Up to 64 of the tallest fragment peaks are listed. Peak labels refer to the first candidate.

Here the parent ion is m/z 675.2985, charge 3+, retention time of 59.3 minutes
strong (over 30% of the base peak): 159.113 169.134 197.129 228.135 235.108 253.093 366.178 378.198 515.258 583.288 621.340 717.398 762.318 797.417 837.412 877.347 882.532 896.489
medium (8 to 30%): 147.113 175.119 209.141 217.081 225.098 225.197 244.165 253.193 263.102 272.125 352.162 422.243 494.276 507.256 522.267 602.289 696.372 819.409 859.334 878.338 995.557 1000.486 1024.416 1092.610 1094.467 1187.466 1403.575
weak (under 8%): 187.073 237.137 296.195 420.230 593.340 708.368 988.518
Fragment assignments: y8+ (877.347), b8+ (837.412), y4+ (378.198), y7+ (762.318), internal LDH (366.178), y5+ (515.258), b6+ (621.340), y9+ (1024.416), b5+ (522.267), b8-H2O+ (819.409), y6+ (602.289), y1+ (147.113), a5+ (494.276), internal DHV (352.162), y8-H2O+ (859.334), a6+ (593.340), b7+ (708.368)
Best hit: GVLDHVSEYFDC(+57.02)SHGSSK
Est. probability: 0.99
Explained intensity: 35%
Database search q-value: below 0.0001
Order not shown by the fragments: G1-H5, G15-S17

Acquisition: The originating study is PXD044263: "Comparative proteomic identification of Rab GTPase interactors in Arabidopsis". The sample originates from Arabidopsis thaliana. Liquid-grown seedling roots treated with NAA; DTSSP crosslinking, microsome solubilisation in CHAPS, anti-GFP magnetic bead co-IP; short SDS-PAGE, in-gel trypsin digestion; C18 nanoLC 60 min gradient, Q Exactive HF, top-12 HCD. Experimental condition: strain: Col-0; material: roots; treatment: naphthyl acetic acid; dose: 5 µM; time: 3 days after treatment (17 days growth); medium: 0.3x Murashige and Skoog, 1% sucrose, liquid; extract: anti-GFP co-immunoprecipitation of crosslinked microsomes. Digestion: trypsin.